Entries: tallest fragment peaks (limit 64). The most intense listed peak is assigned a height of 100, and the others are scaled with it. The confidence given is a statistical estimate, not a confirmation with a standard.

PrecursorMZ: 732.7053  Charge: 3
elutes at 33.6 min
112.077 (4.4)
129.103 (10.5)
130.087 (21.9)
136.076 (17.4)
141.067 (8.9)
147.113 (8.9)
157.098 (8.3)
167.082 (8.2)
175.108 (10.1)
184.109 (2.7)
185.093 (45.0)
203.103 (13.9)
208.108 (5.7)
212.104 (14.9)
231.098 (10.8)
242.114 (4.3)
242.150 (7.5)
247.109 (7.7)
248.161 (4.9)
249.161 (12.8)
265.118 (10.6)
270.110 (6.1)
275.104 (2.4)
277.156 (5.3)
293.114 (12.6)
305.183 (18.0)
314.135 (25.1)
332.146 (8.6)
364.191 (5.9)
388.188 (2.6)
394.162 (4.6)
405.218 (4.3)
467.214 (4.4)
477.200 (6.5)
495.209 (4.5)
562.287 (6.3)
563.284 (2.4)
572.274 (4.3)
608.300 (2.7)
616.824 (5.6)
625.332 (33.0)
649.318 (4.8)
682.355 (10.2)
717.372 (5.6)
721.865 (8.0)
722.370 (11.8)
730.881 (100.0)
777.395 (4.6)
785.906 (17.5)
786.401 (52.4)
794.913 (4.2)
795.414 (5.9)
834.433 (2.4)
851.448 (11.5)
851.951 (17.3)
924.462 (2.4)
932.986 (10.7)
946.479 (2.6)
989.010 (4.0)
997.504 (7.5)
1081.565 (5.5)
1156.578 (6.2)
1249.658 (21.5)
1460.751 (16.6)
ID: TTEYLQPNPAYRAKLGM(+15.99)LN
Confidence in the match: 0.90
Alternatives: n/a
Mods: oxidation on M17
Chemical formula: C97H154N26O30S
Calculated mass: 2195.1045 Da
Precursor error: -4.7 ppm
Share of listed intensity explained: 64%
Protein match: Endophilin-A3 (SH3GL3, Q99963)
Protein's organism: Homo sapiens
Neutral mass: 2195.094 Da
Stretches of unproven order: P9-A10, Y11-K14, L15-N19
Fragment matches: y13 2+ at 730.881, y14-NH3 2+ at 786.401, b2-H2O at 185.093, y11 2+ at 625.332, b3-H2O at 314.135, y11 at 1249.658, immonium Y at 136.076, y15 2+ iso1 at 851.951, y13 at 1460.751, b2 at 203.103, y13-NH3 2+ at 722.370, y15 2+ at 851.448, int(TE) at 231.098, y16 2+ at 932.986, y12 2+ at 682.355, a2 at 175.108, b3 at 332.146, y17 2+ at 997.504, int(LQ) at 242.150, b4-H2O at 477.200, y14 2+ iso1 at 795.414, y11-NH3 2+ at 616.824, y9 at 1081.565, b4 at 495.209, y14 2+ at 794.913, y17-NH3 2+ at 989.010, b5 at 608.300, y16-NH3 2+ at 924.462, y5 at 563.284

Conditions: The sample analysed here came from Homo sapiens. These are HCD spectra.